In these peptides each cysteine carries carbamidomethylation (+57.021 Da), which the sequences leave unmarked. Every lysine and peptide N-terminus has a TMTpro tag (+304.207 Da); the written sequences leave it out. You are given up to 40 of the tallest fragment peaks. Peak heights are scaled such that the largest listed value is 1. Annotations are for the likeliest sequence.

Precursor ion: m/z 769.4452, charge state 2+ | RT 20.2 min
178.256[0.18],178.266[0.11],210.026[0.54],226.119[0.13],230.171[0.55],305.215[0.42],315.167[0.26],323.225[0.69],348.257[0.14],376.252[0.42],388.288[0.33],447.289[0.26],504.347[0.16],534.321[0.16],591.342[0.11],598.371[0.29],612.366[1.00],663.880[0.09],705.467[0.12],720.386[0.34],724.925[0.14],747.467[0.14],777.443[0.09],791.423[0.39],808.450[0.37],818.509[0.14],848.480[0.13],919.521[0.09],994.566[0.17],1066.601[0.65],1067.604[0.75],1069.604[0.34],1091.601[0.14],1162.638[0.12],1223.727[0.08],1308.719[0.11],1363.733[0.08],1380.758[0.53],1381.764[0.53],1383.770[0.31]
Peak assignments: y3 315.167; y4 747.467; y5 818.509; y8 1091.601; y9 1162.638; b1 376.252; b2 447.289; b3 534.321; b4 591.342; b5 720.386; b6 791.423; b7 1223.727; b7^2 612.366; b9^2 724.925; a1 348.257; tag ion 305.215
Best match: AASGEAKPQA (0.99)
Mods: only the fixed ones | Molecular formula: C54[13C]14H114N14[15N]4O21 | Calculated mass: 1536.8757 Da | Precursor error: +0.1 ppm | Intensity explained: 37% | Backbone bonds with an ion: 8 of 9 | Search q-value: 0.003 | Source protein: Histone H1.2 (H1-2, P15864) | Location: 111-120 | Protein's organism: Mus musculus | Observed mass: 1536.876 Da | Residues whose order the peaks leave open: P8-Q9

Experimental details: The sample was sourced from Mus musculus. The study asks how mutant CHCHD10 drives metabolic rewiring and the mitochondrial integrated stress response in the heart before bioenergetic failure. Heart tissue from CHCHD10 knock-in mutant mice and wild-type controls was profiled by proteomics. The sample: material: heart. Peptides were produced with trypsin as the protease. Tandem mass spectra were obtained on Orbitrap Fusion Lumos by means of HCD fragmentation.